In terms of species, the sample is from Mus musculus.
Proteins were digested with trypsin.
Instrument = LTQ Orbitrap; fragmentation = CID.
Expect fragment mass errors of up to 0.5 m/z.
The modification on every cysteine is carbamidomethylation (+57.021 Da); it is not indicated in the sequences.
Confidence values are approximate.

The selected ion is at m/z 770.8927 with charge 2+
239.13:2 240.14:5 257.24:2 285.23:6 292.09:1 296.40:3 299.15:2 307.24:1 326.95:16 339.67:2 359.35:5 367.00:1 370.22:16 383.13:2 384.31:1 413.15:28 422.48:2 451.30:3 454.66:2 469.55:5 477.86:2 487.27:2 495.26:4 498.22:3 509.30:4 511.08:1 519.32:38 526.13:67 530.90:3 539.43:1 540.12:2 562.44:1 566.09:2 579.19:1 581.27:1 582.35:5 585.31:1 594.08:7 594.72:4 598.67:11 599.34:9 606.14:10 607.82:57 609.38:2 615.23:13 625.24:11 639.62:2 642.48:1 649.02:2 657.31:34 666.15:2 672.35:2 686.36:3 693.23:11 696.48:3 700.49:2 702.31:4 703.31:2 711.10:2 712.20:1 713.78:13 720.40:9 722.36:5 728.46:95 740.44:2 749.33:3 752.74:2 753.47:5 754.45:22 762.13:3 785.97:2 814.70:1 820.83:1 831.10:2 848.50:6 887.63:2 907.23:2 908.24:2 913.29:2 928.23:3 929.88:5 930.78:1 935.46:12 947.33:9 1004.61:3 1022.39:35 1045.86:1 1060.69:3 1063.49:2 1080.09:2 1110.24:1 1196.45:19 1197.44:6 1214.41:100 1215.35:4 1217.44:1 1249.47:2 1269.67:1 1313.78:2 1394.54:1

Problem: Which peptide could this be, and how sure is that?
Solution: (carb)-AIVPGIVQNSPDCK 90%

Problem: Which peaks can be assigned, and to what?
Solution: y4+ = 519.32 | y5+ +S = 606.14 | y6+ +N = 720.40 | y8+ +VQ = 947.33 | y9++ +I = 530.90 | y11+ +PG = 1214.41 | y11++ = 607.82 | y12++ +V = 657.31 | y13++ +I = 713.78 | b3+ +(carb)-AIV = 326.95 | b6+ +PGI = 594.08 | b7+ +V = 693.23 | b9+ +QN = 935.46 | b10+ +S = 1022.39 | y6-H2O+ = 702.31 | y11-H2O+ = 1196.45 | y11-H2O++ = 598.67 | b10-H2O+ = 1004.61 | y6-H2O+ isotope = 703.31 | y11+ isotope = 1215.35